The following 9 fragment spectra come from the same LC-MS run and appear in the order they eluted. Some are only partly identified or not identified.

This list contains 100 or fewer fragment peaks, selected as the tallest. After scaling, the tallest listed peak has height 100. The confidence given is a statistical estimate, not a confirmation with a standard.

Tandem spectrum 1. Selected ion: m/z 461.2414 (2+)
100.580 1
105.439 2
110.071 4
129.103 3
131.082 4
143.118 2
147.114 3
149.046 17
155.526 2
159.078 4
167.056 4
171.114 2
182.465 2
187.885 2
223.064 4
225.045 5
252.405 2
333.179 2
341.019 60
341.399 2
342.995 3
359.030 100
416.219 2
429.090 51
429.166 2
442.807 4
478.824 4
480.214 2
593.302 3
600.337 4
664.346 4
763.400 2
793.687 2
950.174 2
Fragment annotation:
129.103 → y1-H2O
131.082 → a2
147.114 → y1
159.078 → b2
333.179 → y3
416.219 → y4-CH4SO
480.214 → y4
593.302 → y5
600.337 → y6-CH4SO
664.346 → y6
763.400 → y7
Likeliest peptide: SAVAIM(ox)EGK (prob. 0.90)
Modified residues: oxidation on M6; Chemical formula: C38H68N10O14S; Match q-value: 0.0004; Precursor neutral mass: 920.468 Da

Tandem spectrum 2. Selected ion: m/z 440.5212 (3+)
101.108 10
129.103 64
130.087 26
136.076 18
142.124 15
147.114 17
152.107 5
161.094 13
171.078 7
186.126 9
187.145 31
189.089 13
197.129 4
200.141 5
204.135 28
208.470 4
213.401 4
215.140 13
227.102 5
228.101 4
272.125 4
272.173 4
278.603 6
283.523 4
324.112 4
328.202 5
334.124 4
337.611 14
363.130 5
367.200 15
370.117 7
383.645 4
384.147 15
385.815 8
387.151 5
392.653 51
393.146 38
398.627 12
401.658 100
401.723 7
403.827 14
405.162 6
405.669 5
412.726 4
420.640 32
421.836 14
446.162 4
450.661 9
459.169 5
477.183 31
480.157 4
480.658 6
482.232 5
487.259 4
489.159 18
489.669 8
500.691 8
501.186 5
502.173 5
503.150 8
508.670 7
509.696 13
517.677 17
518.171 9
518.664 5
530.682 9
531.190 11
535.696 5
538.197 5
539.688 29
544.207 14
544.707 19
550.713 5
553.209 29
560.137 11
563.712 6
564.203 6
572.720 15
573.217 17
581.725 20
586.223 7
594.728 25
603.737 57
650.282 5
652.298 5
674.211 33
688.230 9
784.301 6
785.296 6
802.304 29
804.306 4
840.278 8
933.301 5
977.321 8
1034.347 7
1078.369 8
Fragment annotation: nothing assigned
Likeliest peptide: not identified
Precursor neutral mass: 1318.542 Da

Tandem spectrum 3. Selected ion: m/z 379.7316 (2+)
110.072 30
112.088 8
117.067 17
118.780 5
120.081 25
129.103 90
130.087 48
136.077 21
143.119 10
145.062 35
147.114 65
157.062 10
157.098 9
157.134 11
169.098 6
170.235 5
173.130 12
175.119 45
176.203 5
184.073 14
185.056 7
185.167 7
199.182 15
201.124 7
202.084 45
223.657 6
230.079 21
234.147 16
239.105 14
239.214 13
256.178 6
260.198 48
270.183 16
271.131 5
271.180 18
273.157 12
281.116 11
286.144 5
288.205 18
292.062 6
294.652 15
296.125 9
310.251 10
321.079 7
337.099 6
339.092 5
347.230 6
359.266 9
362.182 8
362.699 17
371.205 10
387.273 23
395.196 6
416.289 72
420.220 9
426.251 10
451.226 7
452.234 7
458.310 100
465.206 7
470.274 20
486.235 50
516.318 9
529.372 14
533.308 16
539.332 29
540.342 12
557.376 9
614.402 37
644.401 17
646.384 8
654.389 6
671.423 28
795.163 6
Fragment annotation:
112.088 → Imm-R-NH3
117.067 → a2
145.062 → b2
175.119 → y1
184.073 → b3-H2O
202.084 → b3
270.183 → internal-VAV
271.180 → y2-NH3
288.205 → y2
387.273 → y3
458.310 → y4
557.376 → y5
614.402 → y6
654.389 → y7-NH3
671.423 → y7
Likeliest peptide: SGGVAVIR (prob. 0.99)
Modified residues: none; Chemical formula: C32H59N11O10; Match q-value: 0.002; Precursor neutral mass: 757.449 Da

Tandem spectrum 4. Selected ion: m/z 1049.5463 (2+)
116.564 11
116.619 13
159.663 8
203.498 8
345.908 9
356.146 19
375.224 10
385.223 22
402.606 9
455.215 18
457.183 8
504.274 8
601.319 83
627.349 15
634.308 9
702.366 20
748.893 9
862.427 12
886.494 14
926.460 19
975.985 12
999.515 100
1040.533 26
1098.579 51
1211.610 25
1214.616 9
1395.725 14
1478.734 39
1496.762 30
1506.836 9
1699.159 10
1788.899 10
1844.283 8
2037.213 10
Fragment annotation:
356.146 → internal-PEE
375.224 → y3
385.223 → b3
455.215 → internal-PEEV
504.274 → y4
601.319 → y5
627.349 → b5
702.366 → y6
748.893 → b13²⁺
886.494 → y8
926.460 → b16²⁺
975.985 → b17²⁺
999.515 → b8
1040.533 → prec-NH3²⁺
1098.579 → y10
1211.610 → b10
1395.725 → b12
1478.734 → b13-H2O
1496.762 → b13
Likeliest peptide: RLDIEKEDPDALTPEEVK as its M+1 isotope (prob. 0.99)
Modified residues: none; Chemical formula: C90H149N23O34; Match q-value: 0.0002; Precursor neutral mass: 2097.078 Da (M+1 peak)

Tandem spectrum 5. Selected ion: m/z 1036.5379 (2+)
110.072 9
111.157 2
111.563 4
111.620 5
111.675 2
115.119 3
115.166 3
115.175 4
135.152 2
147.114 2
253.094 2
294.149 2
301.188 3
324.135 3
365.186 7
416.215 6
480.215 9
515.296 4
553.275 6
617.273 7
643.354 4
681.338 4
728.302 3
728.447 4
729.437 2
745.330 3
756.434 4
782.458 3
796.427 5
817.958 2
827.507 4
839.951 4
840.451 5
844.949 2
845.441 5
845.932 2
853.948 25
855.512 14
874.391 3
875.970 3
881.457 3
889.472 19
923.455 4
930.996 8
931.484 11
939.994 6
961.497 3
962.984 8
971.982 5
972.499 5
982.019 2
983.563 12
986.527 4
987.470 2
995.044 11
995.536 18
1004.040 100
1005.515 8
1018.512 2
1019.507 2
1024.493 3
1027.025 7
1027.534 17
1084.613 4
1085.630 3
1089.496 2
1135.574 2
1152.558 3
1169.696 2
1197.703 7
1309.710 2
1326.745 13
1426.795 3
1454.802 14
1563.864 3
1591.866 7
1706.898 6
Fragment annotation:
110.072 → Imm-H
147.114 → y1
253.094 → internal-HD
294.149 → y2
301.188 → y3-CH4SO
365.186 → y3
416.215 → y4-CH4SO
480.215 → y4
515.296 → b5
553.275 → y5-CH4SO
617.273 → y5
643.354 → b6
681.338 → y6-CH4SO
728.302 → y6-NH3
728.447 → a7
745.330 → y6
756.434 → b7
796.427 → b14²⁺
844.949 → b15-H2O²⁺
845.441 → b15-NH3²⁺
853.948 → b15²⁺
855.512 → b8
889.472 → b16²⁺
923.455 → y8-CH4SO
962.984 → b17²⁺
983.563 → b9
987.470 → y8
1004.040 → prec-CH4SO²⁺
1027.025 → prec-H2O²⁺
1027.534 → prec-NH3²⁺
1084.613 → b10
1197.703 → b11
1309.710 → b12-NH3
1326.745 → b12
1454.802 → b13
1563.864 → a14
1591.866 → b14
1706.898 → b15
Likeliest peptide: RSTVAQLVQTLEQHDAM(ox)K as its M+1 isotope (prob. 0.99)
Modified residues: oxidation on M17; Chemical formula: C86H147N27O30S; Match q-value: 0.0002; Precursor neutral mass: 2071.061 Da (M+1 peak)

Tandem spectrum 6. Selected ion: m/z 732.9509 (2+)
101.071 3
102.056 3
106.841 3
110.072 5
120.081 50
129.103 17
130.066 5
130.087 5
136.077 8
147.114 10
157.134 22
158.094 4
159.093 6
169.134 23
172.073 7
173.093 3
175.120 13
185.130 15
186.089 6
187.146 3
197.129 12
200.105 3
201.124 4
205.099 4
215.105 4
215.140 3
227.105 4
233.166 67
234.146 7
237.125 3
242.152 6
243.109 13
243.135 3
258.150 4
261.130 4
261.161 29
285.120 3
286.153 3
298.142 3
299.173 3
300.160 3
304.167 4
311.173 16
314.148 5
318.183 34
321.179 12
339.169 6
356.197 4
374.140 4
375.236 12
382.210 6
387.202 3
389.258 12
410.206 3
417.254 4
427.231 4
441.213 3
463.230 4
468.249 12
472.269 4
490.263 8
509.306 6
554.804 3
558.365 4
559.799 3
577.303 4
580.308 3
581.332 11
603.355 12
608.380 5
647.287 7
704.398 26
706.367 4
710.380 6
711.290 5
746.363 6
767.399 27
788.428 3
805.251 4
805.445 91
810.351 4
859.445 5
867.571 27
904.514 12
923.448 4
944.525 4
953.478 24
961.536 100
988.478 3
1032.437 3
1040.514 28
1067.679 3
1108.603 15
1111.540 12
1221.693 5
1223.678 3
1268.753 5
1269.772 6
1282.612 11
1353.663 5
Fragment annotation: nothing assigned
Likeliest peptide: none found
Precursor neutral mass: 1463.887 Da

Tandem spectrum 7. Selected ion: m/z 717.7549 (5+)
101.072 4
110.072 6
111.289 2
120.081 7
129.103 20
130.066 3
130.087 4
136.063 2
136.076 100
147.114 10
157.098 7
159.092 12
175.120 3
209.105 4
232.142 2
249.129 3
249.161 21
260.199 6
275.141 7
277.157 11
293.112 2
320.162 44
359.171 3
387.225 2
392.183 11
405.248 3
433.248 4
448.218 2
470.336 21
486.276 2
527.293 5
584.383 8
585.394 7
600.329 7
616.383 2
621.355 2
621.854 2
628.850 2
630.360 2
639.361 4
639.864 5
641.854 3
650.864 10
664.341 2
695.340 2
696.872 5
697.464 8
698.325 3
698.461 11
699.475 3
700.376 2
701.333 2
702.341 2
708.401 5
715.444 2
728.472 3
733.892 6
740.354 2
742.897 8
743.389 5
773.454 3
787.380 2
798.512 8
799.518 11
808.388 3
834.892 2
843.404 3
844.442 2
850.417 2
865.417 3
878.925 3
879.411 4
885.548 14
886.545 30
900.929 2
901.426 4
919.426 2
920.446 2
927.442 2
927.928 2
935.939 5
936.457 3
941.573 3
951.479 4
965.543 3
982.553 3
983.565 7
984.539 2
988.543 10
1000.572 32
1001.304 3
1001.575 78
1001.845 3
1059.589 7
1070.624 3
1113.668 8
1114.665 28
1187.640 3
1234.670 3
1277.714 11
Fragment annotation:
110.072 → Imm-H
136.076 → Imm-Y
159.092 → Imm-W
175.120 → y1
209.105 → b2
387.225 → b7²⁺
486.276 → b9²⁺
527.293 → y5
600.329 → b11²⁺
641.854 → b12-H2O²⁺
650.864 → b12²⁺
733.892 → b14-H2O²⁺
742.897 → b14²⁺
773.454 → b7
808.388 → y15²⁺
865.417 → y16²⁺
900.929 → y17²⁺
901.426 → y17²⁺+i
Likeliest peptide: HATRPPLPTLDTPSWNANSAVSSIIYETPAPSR and a calcium ion in place of two protons (+37.947 Da), position not fixed by the fragments (prob. 0.30) / none of these (prob. 0.70)
Precursor neutral mass: 3583.738 Da

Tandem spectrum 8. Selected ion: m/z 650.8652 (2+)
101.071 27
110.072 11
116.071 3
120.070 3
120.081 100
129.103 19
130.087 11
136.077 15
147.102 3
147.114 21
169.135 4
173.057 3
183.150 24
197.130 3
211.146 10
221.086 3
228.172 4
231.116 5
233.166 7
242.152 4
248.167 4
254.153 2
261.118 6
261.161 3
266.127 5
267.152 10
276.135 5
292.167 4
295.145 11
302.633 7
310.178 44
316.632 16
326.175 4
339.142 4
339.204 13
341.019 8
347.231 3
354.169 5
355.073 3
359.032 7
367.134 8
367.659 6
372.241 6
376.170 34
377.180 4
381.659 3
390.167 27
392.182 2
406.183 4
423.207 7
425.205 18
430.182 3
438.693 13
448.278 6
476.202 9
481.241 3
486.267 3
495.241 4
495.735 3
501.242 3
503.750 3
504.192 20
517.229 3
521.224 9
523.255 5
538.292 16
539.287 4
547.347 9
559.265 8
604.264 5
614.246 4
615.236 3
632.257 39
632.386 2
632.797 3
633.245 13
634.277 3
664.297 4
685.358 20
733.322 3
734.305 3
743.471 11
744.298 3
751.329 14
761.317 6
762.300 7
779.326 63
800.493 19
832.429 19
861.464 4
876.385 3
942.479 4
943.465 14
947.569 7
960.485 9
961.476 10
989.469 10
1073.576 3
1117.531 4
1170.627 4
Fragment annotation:
120.081 → Imm-F
129.103 → y1-H2O
130.087 → y1-NH3
147.114 → y1
248.167 → y2
254.153 → internal-GPV
326.175 → a3
347.231 → y3
354.169 → b3
372.241 → y7²⁺
448.278 → y4
501.242 → b4
547.347 → y5
743.471 → y7
800.493 → y8
947.569 → y9
Likeliest peptide: EE(-h2o)IFGPVVTVTK (prob. 0.35) / E(-h2o)EIFGPVVTVTK (prob. 0.35) / none of these (prob. 0.30)
Precursor neutral mass: 1299.716 Da

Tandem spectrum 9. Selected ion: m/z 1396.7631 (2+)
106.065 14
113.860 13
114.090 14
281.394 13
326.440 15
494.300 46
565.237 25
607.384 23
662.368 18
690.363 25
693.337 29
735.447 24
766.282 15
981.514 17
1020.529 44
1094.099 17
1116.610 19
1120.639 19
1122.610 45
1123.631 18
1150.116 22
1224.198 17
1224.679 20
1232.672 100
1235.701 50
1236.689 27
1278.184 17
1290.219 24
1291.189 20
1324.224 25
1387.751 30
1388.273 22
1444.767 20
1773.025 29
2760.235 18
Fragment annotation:
494.300 → y4
607.384 → y5
662.368 → a6
690.363 → b6
693.337 → internal-PQHSDK
735.447 → y7
1020.529 → b9
1120.639 → y21²⁺
1122.610 → y11
1150.116 → b22²⁺
1224.679 → y23-NH3²⁺
1235.701 → y12
1387.751 → prec-H2O²⁺
1388.273 → prec-NH3²⁺
1444.767 → b13
1773.025 → y17
Likeliest peptide: VIDPQHSDKPN(deam)VLILGSGWGAISFLK (prob. 0.80) / none of these (prob. 0.20)
Precursor neutral mass: 2791.512 Da

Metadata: The sample was obtained from Saccharomyces cerevisiae. Conditions of this sample: material: mitochondria; genotype: fmp40 deletion; method: Orbitrap Exploris 480, DDA positive mode. Cleavage enzyme: trypsin. MS2 fragmentation method: HCD.